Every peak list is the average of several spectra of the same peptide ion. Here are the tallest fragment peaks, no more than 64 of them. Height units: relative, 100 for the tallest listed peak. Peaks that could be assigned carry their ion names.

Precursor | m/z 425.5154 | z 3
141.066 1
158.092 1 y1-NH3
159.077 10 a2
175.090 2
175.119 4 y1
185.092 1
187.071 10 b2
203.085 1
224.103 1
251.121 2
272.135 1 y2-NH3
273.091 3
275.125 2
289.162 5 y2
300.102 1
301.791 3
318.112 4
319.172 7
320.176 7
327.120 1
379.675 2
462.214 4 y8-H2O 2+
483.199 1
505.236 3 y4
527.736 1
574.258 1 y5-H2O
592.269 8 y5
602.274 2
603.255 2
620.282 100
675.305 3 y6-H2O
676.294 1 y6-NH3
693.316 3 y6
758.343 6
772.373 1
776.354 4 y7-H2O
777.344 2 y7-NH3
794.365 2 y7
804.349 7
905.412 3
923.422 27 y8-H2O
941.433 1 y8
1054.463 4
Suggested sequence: DAM(ox)FTTSSENR (confident)
Mods: oxidation on M3
Chemical formula: C50H79N15O22S
Share of listed intensity explained: 35%
Bonds covered: 8 of 10
Stretches of unproven order: D1-A2, S8-E9

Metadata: Organism of origin: Escherichia coli. The fragmentation method was HCD.